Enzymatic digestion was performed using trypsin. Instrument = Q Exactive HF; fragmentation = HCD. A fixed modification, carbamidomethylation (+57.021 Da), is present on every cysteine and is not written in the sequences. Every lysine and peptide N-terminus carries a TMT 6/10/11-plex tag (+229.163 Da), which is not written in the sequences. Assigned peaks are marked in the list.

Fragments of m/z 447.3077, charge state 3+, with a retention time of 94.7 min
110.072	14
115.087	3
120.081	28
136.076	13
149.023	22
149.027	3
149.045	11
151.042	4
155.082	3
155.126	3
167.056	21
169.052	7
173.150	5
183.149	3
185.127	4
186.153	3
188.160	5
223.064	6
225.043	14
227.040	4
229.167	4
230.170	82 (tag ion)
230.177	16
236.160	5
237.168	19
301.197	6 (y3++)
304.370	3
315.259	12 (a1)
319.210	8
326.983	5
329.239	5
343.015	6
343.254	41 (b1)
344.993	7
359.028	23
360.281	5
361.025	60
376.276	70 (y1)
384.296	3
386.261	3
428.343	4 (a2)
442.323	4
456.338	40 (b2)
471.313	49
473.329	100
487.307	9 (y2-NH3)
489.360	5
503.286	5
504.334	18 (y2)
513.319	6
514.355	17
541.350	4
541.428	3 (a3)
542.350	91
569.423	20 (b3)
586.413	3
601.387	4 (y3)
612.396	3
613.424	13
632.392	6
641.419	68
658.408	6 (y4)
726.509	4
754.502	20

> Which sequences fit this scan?
LLIIGPQK
Confidence in the match: confident, 99%
Runners-up: none